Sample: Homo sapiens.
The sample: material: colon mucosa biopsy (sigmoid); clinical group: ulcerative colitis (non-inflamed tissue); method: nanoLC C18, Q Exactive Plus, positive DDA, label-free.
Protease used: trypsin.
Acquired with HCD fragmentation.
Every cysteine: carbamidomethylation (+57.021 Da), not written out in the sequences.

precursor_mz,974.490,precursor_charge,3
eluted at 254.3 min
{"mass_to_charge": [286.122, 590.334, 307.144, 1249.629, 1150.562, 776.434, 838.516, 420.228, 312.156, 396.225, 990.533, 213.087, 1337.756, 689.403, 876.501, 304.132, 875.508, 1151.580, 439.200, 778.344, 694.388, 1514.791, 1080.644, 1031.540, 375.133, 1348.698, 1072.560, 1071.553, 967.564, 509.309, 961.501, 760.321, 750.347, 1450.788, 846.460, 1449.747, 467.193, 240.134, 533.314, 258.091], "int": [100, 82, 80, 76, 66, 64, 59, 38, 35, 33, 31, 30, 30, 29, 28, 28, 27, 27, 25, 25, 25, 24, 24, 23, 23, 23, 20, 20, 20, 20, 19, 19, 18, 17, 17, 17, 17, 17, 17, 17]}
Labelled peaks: y2 = 307.144, y3 = 420.228, y4 = 533.314, y5 = 590.334, y6 = 689.403, y7 = 776.434, y8 = 875.508, y9 = 990.533, y10 = 1150.562, y11 = 1249.629, y12 = 1348.698, y13 = 1449.747, y20++ = 1072.560, b3 = 304.132, b4 = 467.193, b7 = 778.344, b3-H2O = 286.122, a4 = 439.200, a7 = 750.347, int PD = 213.087, int PDV = 312.156, int VCD = 375.133
First choice: ATMYPDVPIGQ[Deamidated]LGQTVVCDVSVGLICK
Conf.: fair
Could also be: ATMYPDVPIGQLGQ[Deamidated]TVVCDVSVGLICK [speculative]; ATMYPDVPIGQLGQTVVCDVSVGLICK picked at isotope +1 [speculative]